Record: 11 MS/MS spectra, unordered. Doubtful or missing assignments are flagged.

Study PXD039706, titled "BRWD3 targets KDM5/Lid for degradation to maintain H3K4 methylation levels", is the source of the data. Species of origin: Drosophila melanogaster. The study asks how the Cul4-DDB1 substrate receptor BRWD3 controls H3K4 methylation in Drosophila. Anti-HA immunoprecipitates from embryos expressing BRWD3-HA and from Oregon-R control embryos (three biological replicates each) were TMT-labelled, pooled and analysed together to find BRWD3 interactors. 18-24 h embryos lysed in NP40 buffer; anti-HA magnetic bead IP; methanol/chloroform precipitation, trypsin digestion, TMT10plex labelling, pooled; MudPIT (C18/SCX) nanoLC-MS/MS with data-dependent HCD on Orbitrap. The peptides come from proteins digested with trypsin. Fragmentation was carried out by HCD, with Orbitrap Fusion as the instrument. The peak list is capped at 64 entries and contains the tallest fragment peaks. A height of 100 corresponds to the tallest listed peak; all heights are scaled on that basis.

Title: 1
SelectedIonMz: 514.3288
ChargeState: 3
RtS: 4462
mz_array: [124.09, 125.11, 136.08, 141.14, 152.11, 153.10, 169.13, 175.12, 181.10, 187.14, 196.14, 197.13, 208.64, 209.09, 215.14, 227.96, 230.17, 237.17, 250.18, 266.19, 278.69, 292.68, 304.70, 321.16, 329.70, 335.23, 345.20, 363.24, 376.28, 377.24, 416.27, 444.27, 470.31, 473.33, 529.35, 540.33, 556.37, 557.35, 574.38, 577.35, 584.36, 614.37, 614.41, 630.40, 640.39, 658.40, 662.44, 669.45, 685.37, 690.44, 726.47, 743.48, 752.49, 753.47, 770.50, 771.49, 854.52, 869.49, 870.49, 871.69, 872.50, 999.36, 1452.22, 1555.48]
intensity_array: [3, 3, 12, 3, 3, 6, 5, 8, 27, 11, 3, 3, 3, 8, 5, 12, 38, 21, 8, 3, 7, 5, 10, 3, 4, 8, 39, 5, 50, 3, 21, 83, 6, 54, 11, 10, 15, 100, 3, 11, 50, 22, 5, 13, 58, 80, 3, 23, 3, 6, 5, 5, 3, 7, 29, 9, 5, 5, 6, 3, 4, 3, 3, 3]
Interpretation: [TMT6plex]-DVLTITLT[Dehydrated]PK[TMT6plex] (90%)
Modifications: a TMT 6/10/11-plex tag on the N-terminus, dehydration on T8 and a TMT 6/10/11-plex tag on K10; Precursor error: +0.3 ppm; Share of listed intensity explained: 75%; Bonds covered: 9 of 9; Precursor neutral mass: 1539.965 Da
Fragment annotation:
- 153.10: int(T[Dehydrated]P-CO)
- 169.13: int(LT[Dehydrated]-CO)
- 181.10: int(T[Dehydrated]P)
- 187.14: int(LT-CO)
- 197.13: int(LT[Dehydrated])
- 215.14: int(LT)
- 230.17: intact tag
- 237.17: y2++
- 278.69: y3++
- 335.23: y4++
- 345.20: b1
- 376.28: y1
- 377.24: y5-NH3++
- 416.27: a2
- 444.27: b2
- 473.33: y2
- 529.35: a3
- 556.37: y3
- 557.35: b3
- 630.40: a4
- 640.39: b4-H2O
- 658.40: b4
- 669.45: y4
- 743.48: a5
- 752.49: y5-H2O
- 753.47: b5-H2O
- 770.50: y5
- 771.49: b5
- 854.52: b6-H2O

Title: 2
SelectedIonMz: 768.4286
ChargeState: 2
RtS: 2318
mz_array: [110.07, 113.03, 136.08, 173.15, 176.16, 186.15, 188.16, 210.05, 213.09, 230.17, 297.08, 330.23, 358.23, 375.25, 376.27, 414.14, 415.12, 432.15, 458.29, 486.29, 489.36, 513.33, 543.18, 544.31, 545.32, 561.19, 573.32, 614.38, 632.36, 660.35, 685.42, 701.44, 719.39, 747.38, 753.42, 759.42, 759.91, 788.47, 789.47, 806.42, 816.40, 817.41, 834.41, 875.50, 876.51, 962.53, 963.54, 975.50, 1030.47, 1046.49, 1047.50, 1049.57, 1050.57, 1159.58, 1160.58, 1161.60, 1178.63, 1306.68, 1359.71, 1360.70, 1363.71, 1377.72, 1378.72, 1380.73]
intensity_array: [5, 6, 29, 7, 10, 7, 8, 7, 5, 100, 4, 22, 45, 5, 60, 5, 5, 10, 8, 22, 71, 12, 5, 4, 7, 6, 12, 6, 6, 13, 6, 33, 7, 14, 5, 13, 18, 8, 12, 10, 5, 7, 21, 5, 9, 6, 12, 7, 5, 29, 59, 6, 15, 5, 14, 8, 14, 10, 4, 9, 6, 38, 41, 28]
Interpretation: [TMT6plex]-QQSSSSPDIK[TMT6plex] via the M+1 peak (99%)
Modifications: a TMT 6/10/11-plex tag on the N-terminus and a TMT 6/10/11-plex tag on K10; Share of listed intensity explained: 65%; Bonds covered: 8 of 9; Protein: Karst, isoform E (kst, A8JNJ6); Location: 3922-3931; Protein's organism: Drosophila melanogaster; Precursor neutral mass: 1534.843 Da (M+1 peak)
Fragment annotation:
- 213.09: int(PD)
- 230.17: intact tag
- 330.23: a1
- 358.23: b1
- 376.27: y1
- 458.29: a2
- 486.29: b2
- 489.36: y2
- 545.32: a3
- 573.32: b3
- 632.36: a4
- 660.35: b4
- 701.44: y4
- 719.39: a5
- 747.38: b5
- 788.47: y5
- 789.47: y5 isotope
- 806.42: a6
- 816.40: b6-H2O
- 817.41: b6-H2O isotope
- 834.41: b6
- 875.50: y6
- 876.51: y6 isotope
- 962.53: y7
- 963.54: y7 isotope
- 1046.49: b8
- 1047.50: b8 isotope
- 1049.57: y8
- 1050.57: y8 isotope
- 1159.58: b9
- 1160.58: b9 isotope

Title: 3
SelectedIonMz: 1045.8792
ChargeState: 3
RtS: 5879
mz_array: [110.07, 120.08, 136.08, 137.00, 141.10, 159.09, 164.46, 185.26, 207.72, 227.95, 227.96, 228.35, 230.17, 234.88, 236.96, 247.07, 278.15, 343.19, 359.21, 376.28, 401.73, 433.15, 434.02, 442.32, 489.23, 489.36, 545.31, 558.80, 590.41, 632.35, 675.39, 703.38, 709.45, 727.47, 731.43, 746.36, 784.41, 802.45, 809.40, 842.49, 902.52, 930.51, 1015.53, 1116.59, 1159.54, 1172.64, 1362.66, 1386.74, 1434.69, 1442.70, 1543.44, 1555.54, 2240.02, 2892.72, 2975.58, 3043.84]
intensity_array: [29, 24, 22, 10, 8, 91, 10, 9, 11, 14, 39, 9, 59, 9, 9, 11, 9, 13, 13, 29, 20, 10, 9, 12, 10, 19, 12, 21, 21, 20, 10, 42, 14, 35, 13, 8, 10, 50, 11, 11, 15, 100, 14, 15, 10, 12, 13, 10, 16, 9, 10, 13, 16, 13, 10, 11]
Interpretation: [TMT6plex]-ESVSAVQWMDATTLLTGSWDHTLK[TMT6plex] via the M+1 peak (99%)
Modifications: a TMT 6/10/11-plex tag on the N-terminus and a TMT 6/10/11-plex tag on K24; Share of listed intensity explained: 59%; Bonds covered: 14 of 23; Precursor neutral mass: 3134.616 Da (M+1 peak)
Fragment annotation:
- 110.07: immonium H
- 159.09: immonium W
- 230.17: intact tag
- 247.07: int(MD)
- 359.21: b1
- 376.28: y1
- 433.15: int(WMD)
- 489.36: y2
- 545.31: b3
- 590.41: y3
- 632.35: b4
- 675.39: a5
- 703.38: b5
- 709.45: y4-H2O
- 727.47: y4
- 802.45: b6
- 842.49: y5
- 902.52: a7
- 930.51: b7
- 1116.59: b8
- 1172.64: y8
- 1362.66: b10

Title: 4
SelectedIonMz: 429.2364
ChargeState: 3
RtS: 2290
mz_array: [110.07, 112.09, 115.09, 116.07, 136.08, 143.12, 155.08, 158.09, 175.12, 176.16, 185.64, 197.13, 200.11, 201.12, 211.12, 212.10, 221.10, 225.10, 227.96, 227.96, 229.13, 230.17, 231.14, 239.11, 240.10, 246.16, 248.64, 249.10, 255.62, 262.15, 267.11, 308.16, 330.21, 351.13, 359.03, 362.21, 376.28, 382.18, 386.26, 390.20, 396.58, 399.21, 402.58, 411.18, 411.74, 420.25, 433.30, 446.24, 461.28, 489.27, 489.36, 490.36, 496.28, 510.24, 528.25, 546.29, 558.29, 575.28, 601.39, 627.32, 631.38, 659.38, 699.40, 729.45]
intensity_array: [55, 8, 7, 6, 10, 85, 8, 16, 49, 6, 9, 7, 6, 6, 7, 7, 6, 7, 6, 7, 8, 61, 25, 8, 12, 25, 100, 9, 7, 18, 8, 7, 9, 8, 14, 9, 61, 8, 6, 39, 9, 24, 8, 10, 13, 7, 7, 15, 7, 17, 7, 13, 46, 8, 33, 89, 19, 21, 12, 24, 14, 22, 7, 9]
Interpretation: [TMT6plex]-C[Carbamidomethyl]VGIVEHSR (99%)
Modifications: a TMT 6/10/11-plex tag on the N-terminus and carbamidomethylation on C1; Precursor error: +4.8 ppm; Share of listed intensity explained: 43%; Bonds covered: 8 of 8; Protein: Trifunctional purine biosynthetic protein adenosine-3 (Gart, P00967); Location: 596-604; Protein's organism: Drosophila melanogaster; Precursor neutral mass: 1284.687 Da
Fragment annotation:
- 110.07: immonium H
- 112.09: immonium R-NH3
- 158.09: y1-NH3
- 175.12: y1
- 200.11: y3++
- 230.17: intact tag
- 255.62: y4-H2O++
- 262.15: y2
- 362.21: a1
- 382.18: y3-NH3
- 390.20: b1
- 399.21: y3
- 461.28: a2
- 489.27: b2
- 510.24: y4-H2O
- 528.25: y4
- 546.29: b3
- 627.32: y5
- 631.38: a4
- 659.38: b4

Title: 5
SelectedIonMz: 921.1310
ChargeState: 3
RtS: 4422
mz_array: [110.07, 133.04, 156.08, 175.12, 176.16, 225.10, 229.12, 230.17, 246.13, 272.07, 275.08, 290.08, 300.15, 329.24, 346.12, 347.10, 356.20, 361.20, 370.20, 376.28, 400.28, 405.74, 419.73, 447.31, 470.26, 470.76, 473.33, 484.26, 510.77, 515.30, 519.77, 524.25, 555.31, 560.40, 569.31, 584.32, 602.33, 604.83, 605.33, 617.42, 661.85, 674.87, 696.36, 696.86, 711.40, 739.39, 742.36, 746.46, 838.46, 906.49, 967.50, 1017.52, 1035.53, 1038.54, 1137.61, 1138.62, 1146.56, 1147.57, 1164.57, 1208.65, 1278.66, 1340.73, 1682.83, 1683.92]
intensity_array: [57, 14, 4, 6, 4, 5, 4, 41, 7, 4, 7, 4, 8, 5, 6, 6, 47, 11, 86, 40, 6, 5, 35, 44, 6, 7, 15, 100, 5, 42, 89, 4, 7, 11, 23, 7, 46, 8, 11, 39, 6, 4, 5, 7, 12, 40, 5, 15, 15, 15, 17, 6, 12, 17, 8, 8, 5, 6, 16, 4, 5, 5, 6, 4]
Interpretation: [TMT6plex]-VADSHVEAVANC[Carbamidomethyl]IEEC[Carbamidomethyl]EGLAK[TMT6plex] via the M+2 peak (99%)
Modifications: a TMT 6/10/11-plex tag on the N-terminus, carbamidomethylation on C12, carbamidomethylation on C16 and a TMT 6/10/11-plex tag on K21; Share of listed intensity explained: 86%; Bonds covered: 19 of 20; Protein: Karyopherin alpha 3 (Kap-alpha3, O76522); Location: 436-456; Protein's organism: Drosophila melanogaster; Precursor neutral mass: 2760.371 Da (M+2 peak)
Fragment annotation:
- 110.07: immonium H
- 133.04: immonium C(cam)
- 225.10: int(SH)
- 229.12: int(VE)
- 230.17: intact tag
- 272.07: int(EC[Carbamidomethyl]-H2O)
- 275.08: int(NC[Carbamidomethyl])
- 290.08: int(EC[Carbamidomethyl])
- 300.15: int(VEA)
- 329.24: b1
- 346.12: int(ANC[Carbamidomethyl])
- 347.10: int(C[Carbamidomethyl]EG)
- 361.20: b5-H2O++
- 370.20: b5++
- 376.28: y1
- 400.28: b2
- 419.73: b6++
- 447.31: y2
- 484.26: b7++
- 510.77: b8-H2O++
- 515.30: b3
- 519.77: b8++
- 560.40: y3
- 569.31: b9++
- 584.32: b4-H2O
- 602.33: b4
- 604.83: b10++
- 605.33: b10++ isotope
- 617.42: y4
- 661.85: b11++
- 711.40: a5
- 739.39: b5
- 746.46: y5
- 838.46: b6
- 906.49: y6
- 967.50: b7
- 1017.52: y7-H2O
- 1035.53: y7
- 1038.54: b8
- 1137.61: b9
- 1138.62: b9 isotope
- 1146.56: y8-H2O
- 1147.57: y8-H2O isotope
- 1164.57: y8
- 1208.65: b10

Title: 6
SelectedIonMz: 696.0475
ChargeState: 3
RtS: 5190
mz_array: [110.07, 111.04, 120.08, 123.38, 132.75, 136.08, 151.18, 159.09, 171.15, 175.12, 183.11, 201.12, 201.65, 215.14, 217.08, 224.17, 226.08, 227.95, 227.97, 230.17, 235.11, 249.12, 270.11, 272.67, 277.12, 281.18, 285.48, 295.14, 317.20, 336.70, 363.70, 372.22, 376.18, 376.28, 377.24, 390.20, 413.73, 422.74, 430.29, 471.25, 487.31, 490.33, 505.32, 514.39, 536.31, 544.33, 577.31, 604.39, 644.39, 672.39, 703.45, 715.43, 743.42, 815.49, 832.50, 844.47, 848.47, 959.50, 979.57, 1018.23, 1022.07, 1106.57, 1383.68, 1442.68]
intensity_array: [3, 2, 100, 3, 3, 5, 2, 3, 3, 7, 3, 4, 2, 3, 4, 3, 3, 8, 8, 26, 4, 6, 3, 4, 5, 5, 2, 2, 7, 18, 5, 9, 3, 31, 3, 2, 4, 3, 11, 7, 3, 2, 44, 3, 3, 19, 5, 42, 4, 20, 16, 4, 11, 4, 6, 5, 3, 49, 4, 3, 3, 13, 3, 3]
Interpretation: [TMT6plex]-SLNQATDFFEVVEK[TMT6plex] via the M+1 peak (99%)
Modifications: a TMT 6/10/11-plex tag on the N-terminus and a TMT 6/10/11-plex tag on K14; Share of listed intensity explained: 73%; Bonds covered: 13 of 13; Precursor neutral mass: 2085.121 Da (M+1 peak)
Fragment annotation:
- 120.08: immonium F
- 217.08: int(TD)
- 230.17: intact tag
- 249.12: int(FE-CO)
- 277.12: int(FE)
- 295.14: int(FF)
- 317.20: b1
- 376.18: int(FEV)
- 376.28: y1
- 430.29: b2
- 487.31: y2-H2O
- 505.32: y2
- 544.33: b3
- 604.39: y3
- 644.39: a4
- 672.39: b4
- 703.45: y4
- 715.43: a5
- 743.42: b5
- 832.50: y5
- 844.47: b6
- 959.50: b7
- 979.57: y6
- 1106.57: b8

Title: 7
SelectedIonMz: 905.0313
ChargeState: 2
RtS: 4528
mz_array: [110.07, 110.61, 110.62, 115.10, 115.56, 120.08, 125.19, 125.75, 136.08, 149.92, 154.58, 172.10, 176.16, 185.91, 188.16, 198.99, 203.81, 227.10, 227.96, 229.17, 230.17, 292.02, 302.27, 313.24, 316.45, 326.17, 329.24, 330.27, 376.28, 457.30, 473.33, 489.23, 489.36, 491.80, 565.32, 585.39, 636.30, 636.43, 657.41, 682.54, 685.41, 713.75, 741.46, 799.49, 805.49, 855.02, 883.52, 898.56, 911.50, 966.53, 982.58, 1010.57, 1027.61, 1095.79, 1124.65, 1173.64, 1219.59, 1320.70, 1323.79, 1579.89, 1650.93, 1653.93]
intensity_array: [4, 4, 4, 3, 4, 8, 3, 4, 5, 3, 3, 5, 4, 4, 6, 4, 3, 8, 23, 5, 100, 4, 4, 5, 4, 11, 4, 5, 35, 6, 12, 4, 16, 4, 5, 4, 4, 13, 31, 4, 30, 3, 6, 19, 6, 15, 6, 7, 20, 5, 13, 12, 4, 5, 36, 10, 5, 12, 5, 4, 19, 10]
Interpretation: [TMT6plex]-VQK[Succinyl]PEVYFIK[TMT6plex] (90%)
Modifications: a TMT 6/10/11-plex tag on the N-terminus, succinylation on K3 and a TMT 6/10/11-plex tag on K10; Precursor error: -0.5 ppm; Share of listed intensity explained: 65%; Bonds covered: 9 of 9; Protein: LD19715p (TwdlF, Q9VMZ5); Location: 228-237; Protein's organism: Drosophila melanogaster; Precursor neutral mass: 1808.048 Da
Fragment annotation:
- 120.08: immonium F
- 136.08: immonium Y
- 227.10: int(PE)
- 230.17: intact tag
- 326.17: int(K[Succinyl]P)
- 329.24: b1
- 376.28: y1
- 457.30: b2
- 489.23: int(PEVY)
- 489.36: y2
- 636.30: int(PEVYF)
- 636.43: y3
- 657.41: a3
- 685.41: b3
- 799.49: y4
- 898.56: y5
- 911.50: b5
- 982.58: a6
- 1010.57: b6
- 1027.61: y6
- 1124.65: y7
- 1173.64: b7
- 1320.70: b8

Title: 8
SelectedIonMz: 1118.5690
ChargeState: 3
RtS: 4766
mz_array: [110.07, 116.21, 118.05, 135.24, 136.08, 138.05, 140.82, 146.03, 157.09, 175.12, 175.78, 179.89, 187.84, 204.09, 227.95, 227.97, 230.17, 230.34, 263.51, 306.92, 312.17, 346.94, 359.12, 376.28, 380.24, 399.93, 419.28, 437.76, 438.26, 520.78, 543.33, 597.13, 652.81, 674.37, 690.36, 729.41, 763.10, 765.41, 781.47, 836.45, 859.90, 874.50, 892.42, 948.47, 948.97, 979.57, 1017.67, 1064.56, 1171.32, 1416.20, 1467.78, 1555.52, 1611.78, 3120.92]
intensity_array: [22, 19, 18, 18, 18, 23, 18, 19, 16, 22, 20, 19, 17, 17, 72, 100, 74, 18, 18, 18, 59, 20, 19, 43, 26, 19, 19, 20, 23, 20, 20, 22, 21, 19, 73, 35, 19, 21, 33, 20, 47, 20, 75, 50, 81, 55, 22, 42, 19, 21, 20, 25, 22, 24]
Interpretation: [TMT6plex]-GK[TMT6plex]DDFVGSDLQC[Carbamidomethyl]DMAFEPTEIYK[TMT6plex] via the M+1 peak (85%)
Modifications: a TMT 6/10/11-plex tag on the N-terminus, a TMT 6/10/11-plex tag on K2, carbamidomethylation on C12 and a TMT 6/10/11-plex tag on K23; Share of listed intensity explained: 31%; Bonds covered: 7 of 22; Protein: ubiquitinyl hydrolase 1 (Usp10, Q9W0L7); Location: 1188-1210; Protein's organism: Drosophila melanogaster; Precursor neutral mass: 3352.685 Da (M+1 peak)
Fragment annotation:
- 136.08: immonium Y
- 230.17: intact tag
- 376.28: y1
- 380.24: b3++
- 437.76: b4++
- 438.26: b4++ isotope
- 690.36: b9++
- 781.47: y4
- 874.50: b4
- 948.47: b13++
- 948.97: b13++ isotope
- 979.57: y6

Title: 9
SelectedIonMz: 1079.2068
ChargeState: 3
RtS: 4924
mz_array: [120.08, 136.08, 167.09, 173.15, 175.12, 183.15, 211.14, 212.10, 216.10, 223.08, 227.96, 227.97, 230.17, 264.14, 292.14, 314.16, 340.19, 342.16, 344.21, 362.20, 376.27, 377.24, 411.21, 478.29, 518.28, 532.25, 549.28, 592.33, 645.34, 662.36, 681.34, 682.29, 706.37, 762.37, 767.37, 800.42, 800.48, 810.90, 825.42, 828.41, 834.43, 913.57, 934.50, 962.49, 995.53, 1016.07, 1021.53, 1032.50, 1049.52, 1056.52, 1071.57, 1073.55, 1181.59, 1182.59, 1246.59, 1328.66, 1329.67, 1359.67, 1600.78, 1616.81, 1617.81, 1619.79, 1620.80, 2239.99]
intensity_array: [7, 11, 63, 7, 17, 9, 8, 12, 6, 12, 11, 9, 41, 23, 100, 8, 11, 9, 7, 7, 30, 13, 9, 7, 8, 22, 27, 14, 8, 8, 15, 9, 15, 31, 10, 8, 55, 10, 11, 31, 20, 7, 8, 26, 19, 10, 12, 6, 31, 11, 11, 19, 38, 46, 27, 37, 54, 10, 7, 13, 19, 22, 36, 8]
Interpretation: [TMT6plex]-FTNNQQSPLELDPH[Carbamidomethyl]FGEGIYLPNYR (75%)
Precursor neutral mass: 3234.599 Da
Fragment annotation:
- 120.08: immonium F
- 136.08: immonium Y
- 175.12: y1
- 230.17: intact tag
- 340.19: int(PLE)
- 377.24: b1
- 478.29: b2
- 532.25: y4-NH3
- 549.28: y4
- 592.33: b3
- 645.34: y5-NH3
- 662.36: y5
- 682.29: int(PH[Carbamidomethyl]FGEG)
- 706.37: b4
- 825.42: y6
- 834.43: b5
- 934.50: a6
- 962.49: b6
- 995.53: y8
- 1021.53: a7
- 1032.50: b7-NH3
- 1049.52: b7
- 1056.52: b16++
- 1181.59: y10
- 1182.59: y10 isotope
- 1328.66: y11
- 1329.67: y11 isotope
- 1616.81: b12
- 1617.81: b12 isotope
- 1619.79: y13
- 1620.80: y13 isotope

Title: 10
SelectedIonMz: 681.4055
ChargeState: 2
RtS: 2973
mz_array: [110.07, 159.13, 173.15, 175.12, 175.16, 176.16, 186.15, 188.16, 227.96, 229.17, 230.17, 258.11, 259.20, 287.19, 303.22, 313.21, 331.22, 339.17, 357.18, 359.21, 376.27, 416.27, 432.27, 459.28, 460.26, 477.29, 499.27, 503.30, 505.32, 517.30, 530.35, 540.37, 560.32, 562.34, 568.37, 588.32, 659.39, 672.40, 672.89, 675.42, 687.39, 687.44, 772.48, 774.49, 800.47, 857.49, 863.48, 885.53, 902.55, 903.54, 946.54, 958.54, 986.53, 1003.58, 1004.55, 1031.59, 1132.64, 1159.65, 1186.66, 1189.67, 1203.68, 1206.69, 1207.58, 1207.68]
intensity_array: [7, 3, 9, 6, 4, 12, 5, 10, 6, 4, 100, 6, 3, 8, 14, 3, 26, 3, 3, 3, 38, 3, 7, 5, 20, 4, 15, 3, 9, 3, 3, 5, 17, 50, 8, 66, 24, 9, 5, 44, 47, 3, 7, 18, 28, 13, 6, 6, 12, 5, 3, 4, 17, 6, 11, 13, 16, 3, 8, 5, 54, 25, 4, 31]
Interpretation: [TMT6plex]-TQ[Deamidated]QVLGEK[TMT6plex] (80%) or [TMT6plex]-TQQ[Deamidated]VLGEK[TMT6plex] (15%)
The site of the modification is ambiguous.
Precursor neutral mass: 1360.796 Da
Fragment annotation (best match):
- 230.17: intact tag
- 258.11: int(Q[Deamidated]Q)
- 303.22: a1
- 331.22: b1
- 357.18: int(Q[Deamidated]QV)
- 376.27: y1
- 432.27: a2
- 460.26: b2
- 505.32: y2
- 560.32: a3
- 562.34: y3
- 588.32: b3
- 659.39: a4
- 672.40: parent-H2O++
- 672.89: parent-NH3++
- 675.42: y4
- 687.39: b4
- 772.48: a5
- 774.49: y5
- 800.47: b5
- 857.49: b6
- 885.53: y6-NH3
- 902.55: y6
- 958.54: a7
- 986.53: b7
- 1031.59: y7

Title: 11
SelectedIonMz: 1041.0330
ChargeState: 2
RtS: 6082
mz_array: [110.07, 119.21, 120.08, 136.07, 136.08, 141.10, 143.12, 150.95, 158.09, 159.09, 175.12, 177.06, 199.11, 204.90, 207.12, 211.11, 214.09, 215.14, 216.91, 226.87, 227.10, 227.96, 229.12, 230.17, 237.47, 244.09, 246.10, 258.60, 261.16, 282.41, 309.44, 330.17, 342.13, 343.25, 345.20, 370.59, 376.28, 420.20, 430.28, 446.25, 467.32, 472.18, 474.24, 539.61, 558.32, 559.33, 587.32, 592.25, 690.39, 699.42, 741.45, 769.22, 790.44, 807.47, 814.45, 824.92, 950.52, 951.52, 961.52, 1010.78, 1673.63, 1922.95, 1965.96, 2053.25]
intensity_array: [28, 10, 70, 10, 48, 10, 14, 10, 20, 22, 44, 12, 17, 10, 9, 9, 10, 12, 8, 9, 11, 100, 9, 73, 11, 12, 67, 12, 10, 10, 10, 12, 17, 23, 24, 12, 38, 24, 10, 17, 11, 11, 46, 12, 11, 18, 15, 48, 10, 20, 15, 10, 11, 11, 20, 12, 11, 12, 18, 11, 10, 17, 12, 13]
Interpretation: [TMT6plex]-DEIINFVISIDGDNMR via the M+1 peak (99%)
Modifications: a TMT 6/10/11-plex tag on the N-terminus; Share of listed intensity explained: 34%; Bonds covered: 8 of 15; Protein: RE02581p (Nrd1, Q5U158); Location: 998-1013; Protein's organism: Drosophila melanogaster; Precursor neutral mass: 2080.051 Da (M+1 peak)
Fragment annotation:
- 120.08: immonium F
- 158.09: y1-NH3
- 175.12: y1
- 230.17: intact tag
- 345.20: b1
- 420.20: y3
- 446.25: a2
- 474.24: b2
- 559.33: a3
- 587.32: b3
- 592.25: y5
- 814.45: b5
- 961.52: b6